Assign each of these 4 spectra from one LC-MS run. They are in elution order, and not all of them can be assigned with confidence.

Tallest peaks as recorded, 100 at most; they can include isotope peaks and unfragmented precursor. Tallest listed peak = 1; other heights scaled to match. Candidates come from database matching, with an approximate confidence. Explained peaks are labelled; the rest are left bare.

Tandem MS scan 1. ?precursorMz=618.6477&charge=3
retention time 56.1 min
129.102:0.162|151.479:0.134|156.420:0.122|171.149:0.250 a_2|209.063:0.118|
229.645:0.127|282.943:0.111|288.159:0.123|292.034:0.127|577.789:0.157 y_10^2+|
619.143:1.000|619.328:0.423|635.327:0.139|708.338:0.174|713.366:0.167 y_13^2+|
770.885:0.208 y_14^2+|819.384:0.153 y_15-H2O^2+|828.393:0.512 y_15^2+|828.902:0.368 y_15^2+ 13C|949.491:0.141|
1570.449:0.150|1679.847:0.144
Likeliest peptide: VVDN(deam)SALGNSPYHRAPR, probability 90%
Modifications: deamidation on N4 | Bonds covered: 4 of 16 | Order taken from the database: S5-L7, G8-R17

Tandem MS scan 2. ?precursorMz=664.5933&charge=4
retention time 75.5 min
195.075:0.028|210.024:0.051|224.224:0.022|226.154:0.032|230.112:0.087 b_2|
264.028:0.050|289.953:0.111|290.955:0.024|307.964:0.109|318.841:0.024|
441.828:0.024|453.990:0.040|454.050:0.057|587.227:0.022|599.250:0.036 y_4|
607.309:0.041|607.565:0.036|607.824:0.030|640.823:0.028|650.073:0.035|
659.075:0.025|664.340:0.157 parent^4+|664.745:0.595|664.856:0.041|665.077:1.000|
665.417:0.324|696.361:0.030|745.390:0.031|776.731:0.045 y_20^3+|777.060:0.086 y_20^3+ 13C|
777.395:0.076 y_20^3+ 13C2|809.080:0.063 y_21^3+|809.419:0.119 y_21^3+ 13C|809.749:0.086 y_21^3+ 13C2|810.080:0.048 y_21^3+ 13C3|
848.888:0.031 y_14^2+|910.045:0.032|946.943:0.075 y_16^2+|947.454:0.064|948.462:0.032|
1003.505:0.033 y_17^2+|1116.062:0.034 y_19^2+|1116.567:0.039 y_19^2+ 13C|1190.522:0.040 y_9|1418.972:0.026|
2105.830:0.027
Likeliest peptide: TQPPPKLPVGPSHKLSNNYYC(cam)TR with an M+1 precursor, probability 90%
Modifications: carbamidomethylation on C21 | Bonds covered: 8 of 22 | Order taken from the database: T1-Q2, P5-K6, P8-V9, G10-K14, L15-Y19, Y20-R23

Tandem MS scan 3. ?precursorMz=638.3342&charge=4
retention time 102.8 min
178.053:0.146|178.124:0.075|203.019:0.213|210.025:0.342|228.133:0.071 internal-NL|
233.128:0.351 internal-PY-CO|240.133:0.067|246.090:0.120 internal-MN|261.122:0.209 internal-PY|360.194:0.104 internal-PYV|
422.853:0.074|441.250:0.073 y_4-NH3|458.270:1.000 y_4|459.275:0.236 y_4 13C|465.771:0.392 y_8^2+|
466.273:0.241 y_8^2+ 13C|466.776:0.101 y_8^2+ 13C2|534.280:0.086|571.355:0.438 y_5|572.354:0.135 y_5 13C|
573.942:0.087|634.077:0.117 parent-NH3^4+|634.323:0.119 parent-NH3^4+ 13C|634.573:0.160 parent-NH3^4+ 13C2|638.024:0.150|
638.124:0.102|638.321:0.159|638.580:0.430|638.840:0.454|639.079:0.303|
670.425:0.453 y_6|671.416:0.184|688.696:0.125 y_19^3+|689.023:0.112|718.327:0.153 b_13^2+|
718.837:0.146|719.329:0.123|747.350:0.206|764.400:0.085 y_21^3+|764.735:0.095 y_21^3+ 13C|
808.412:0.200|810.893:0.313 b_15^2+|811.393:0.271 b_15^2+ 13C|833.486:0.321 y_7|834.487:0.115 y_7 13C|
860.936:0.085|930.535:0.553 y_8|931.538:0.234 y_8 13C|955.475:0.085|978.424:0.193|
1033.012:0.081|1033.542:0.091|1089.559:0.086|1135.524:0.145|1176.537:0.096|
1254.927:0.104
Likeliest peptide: KMNLGVGAYRDDN(deam)GKPYVLPSVR, probability 70%; or KMN(deam)LGVGAYRDDNGKPYVLPSVR, probability 15%

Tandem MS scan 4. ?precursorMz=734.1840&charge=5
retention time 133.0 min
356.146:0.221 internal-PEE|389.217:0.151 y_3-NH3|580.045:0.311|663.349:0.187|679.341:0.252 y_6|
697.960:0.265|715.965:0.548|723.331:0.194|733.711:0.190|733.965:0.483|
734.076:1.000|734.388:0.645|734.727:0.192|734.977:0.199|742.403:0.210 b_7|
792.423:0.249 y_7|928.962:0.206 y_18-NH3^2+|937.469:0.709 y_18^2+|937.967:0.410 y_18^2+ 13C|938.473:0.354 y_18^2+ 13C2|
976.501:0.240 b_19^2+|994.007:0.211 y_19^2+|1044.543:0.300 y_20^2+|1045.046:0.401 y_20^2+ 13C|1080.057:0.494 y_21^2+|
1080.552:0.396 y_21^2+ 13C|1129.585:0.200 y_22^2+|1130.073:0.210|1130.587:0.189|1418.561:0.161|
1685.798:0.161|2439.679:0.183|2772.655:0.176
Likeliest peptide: QSKPVTTPEEIAQVATISAN(-nh3)GDKEIGNIISDAMKK, probability 20%; or QSKPVTTPEEIAQVATISANGDKEIGN(-nh3)IISDAMKK, probability 15%

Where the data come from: The study covers Homo sapiens and Mus musculus. The proteins underwent trypsin digestion. Instrument used: Q Exactive.